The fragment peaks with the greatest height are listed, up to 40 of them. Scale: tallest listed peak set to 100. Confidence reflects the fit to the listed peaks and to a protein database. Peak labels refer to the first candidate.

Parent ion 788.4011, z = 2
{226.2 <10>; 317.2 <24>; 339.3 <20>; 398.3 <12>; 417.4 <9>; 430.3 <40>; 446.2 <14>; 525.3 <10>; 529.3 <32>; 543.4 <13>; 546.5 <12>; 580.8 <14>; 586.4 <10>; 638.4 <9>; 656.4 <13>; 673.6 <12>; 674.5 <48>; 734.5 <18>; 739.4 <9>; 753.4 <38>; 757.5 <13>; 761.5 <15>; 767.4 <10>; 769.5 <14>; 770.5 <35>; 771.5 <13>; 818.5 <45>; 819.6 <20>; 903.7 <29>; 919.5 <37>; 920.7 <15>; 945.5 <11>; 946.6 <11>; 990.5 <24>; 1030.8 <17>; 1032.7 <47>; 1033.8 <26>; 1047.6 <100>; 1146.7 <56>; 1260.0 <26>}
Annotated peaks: 546.5 is y6, 990.5 is y10, 1047.6 is y11, 1146.7 is y12, 317.2 is b2, 430.3 is b3, 529.3 is b4, 586.4 is b5, 673.6 is b6, 656.4 is b6-17
What it could be:
- (cam)-VC(cam)IVGSGNWGSAIAK (confidence 0.40)
Neutral mass: 1574.788 Da

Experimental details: Organism(s): Mus musculus. Digest: trypsin. Acquisition: CID on LTQ Orbitrap Elite. Low-resolution MS/MS; allow 0.5 m/z on fragment masses.